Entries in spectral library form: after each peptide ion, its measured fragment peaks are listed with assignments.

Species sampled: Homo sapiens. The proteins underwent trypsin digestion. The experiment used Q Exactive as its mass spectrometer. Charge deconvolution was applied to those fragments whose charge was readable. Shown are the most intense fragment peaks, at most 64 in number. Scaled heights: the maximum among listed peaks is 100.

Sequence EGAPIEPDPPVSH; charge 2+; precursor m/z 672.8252
m/z 156.076 intensiteit 7 y1+ | m/z 157.133 intensiteit 2 | m/z 159.091 intensiteit 19 | m/z 159.112 intensiteit 3 VS-CO internal | m/z 170.059 intensiteit 6 | m/z 175.118 intensiteit 8 | m/z 183.148 intensiteit 25 PI-CO internal | m/z 185.128 intensiteit 2 | m/z 187.070 intensiteit 6 b2+ | m/z 187.086 intensiteit 2
m/z 187.107 intensiteit 2 VS internal | m/z 211.144 intensiteit 14 PI internal | m/z 225.099 intensiteit 2 y2-H2O+ | m/z 228.134 intensiteit 3 | m/z 240.097 intensiteit 2 b3-H2O+ | m/z 243.108 intensiteit 6 y2+ | m/z 243.131 intensiteit 2 IE internal | m/z 246.156 intensiteit 2 | m/z 258.107 intensiteit 2 b3+ | m/z 259.090 intensiteit 2
m/z 294.181 intensiteit 3 PPV internal | m/z 316.128 intensiteit 2 | m/z 337.149 intensiteit 5 b4-H2O+ | m/z 340.185 intensiteit 30 PIE internal | m/z 366.175 intensiteit 2 | m/z 371.208 intensiteit 2 | m/z 381.211 intensiteit 3 PPVS internal | m/z 399.223 intensiteit 7 | m/z 422.240 intensiteit 8 | m/z 425.097 intensiteit 3
m/z 430.758 intensiteit 6 | m/z 439.230 intensiteit 7 y4+ | m/z 450.233 intensiteit 2 b5-H2O+ | m/z 458.235 intensiteit 27 | m/z 536.281 intensiteit 100 y5+ | m/z 552.266 intensiteit 6 PIEPD internal | m/z 558.726 intensiteit 2 | m/z 560.279 intensiteit 5 | m/z 579.761 intensiteit 2 | m/z 580.269 intensiteit 2
m/z 587.277 intensiteit 7 | m/z 597.286 intensiteit 2 b6+ | m/z 600.743 intensiteit 2 | m/z 628.268 intensiteit 3 | m/z 634.270 intensiteit 2 | m/z 643.274 intensiteit 6 | m/z 715.336 intensiteit 13 | m/z 748.358 intensiteit 37 y7+ | m/z 820.384 intensiteit 2 | m/z 827.376 intensiteit 2
m/z 843.394 intensiteit 24 | m/z 859.390 intensiteit 6 y8-H2O+ | m/z 860.511 intensiteit 6 | m/z 876.477 intensiteit 2 | m/z 877.402 intensiteit 12 y8+ | m/z 885.401 intensiteit 2 | m/z 955.414 intensiteit 3 | m/z 972.437 intensiteit 28 | m/z 975.309 intensiteit 2 | m/z 990.491 intensiteit 4 y9+
m/z 1087.526 intensiteit 2 | m/z 1087.536 intensiteit 26 y10+ | m/z 1088.562 intensiteit 2 | m/z 1158.510 intensiteit 10
P(correct): 99%

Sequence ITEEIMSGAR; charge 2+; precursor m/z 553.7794
m/z 142.122 intensiteit 9 | m/z 143.081 intensiteit 2 | m/z 145.096 intensiteit 2 | m/z 147.112 intensiteit 5 | m/z 152.106 intensiteit 2 | m/z 156.077 intensiteit 2 | m/z 157.133 intensiteit 9 | m/z 158.091 intensiteit 2 y1-NH3+ | m/z 169.133 intensiteit 5 | m/z 173.091 intensiteit 2
m/z 173.128 intensiteit 2 | m/z 175.118 intensiteit 14 y1+ | m/z 185.128 intensiteit 8 | m/z 187.143 intensiteit 24 a2+ | m/z 197.128 intensiteit 17 b2-H2O+ | m/z 199.179 intensiteit 2 | m/z 201.122 intensiteit 5 | m/z 203.102 intensiteit 9 TE-CO internal | m/z 213.087 intensiteit 2 TE-H2O internal | m/z 215.138 intensiteit 20 b2+
m/z 231.097 intensiteit 13 TE internal | m/z 241.081 intensiteit 2 EE-H2O internal | m/z 256.164 intensiteit 5 | m/z 259.091 intensiteit 7 EE internal | m/z 262.119 intensiteit 2 | m/z 289.160 intensiteit 2 | m/z 290.144 intensiteit 2 | m/z 303.176 intensiteit 9 y3+ | m/z 326.170 intensiteit 9 b3-H2O+ | m/z 354.165 intensiteit 2
m/z 360.140 intensiteit 8 TEE internal | m/z 390.209 intensiteit 19 y4+ | m/z 402.246 intensiteit 4 | m/z 430.759 intensiteit 4 | m/z 445.222 intensiteit 2 | m/z 473.223 intensiteit 10 b4+ | m/z 502.302 intensiteit 2 | m/z 517.272 intensiteit 2 | m/z 521.249 intensiteit 54 y5+ | m/z 560.278 intensiteit 5
m/z 617.324 intensiteit 5 | m/z 634.332 intensiteit 43 y6+ | m/z 661.335 intensiteit 6 | m/z 678.328 intensiteit 3 | m/z 681.319 intensiteit 2 | m/z 710.336 intensiteit 6 | m/z 745.370 intensiteit 4 y7-H2O+ | m/z 759.363 intensiteit 3 | m/z 763.370 intensiteit 48 y7+ | m/z 781.376 intensiteit 8
m/z 842.390 intensiteit 4 | m/z 845.438 intensiteit 8 | m/z 852.392 intensiteit 6 | m/z 874.413 intensiteit 5 y8-H2O+ | m/z 891.360 intensiteit 11 | m/z 892.416 intensiteit 100 y8+ | m/z 900.562 intensiteit 8 | m/z 923.438 intensiteit 8 | m/z 959.472 intensiteit 3 | m/z 975.453 intensiteit 2 y9-H2O+
m/z 993.463 intensiteit 62 y9+ | m/z 995.447 intensiteit 2 | m/z 1003.449 intensiteit 12 | m/z 1485.647 intensiteit 4
P(correct): 99%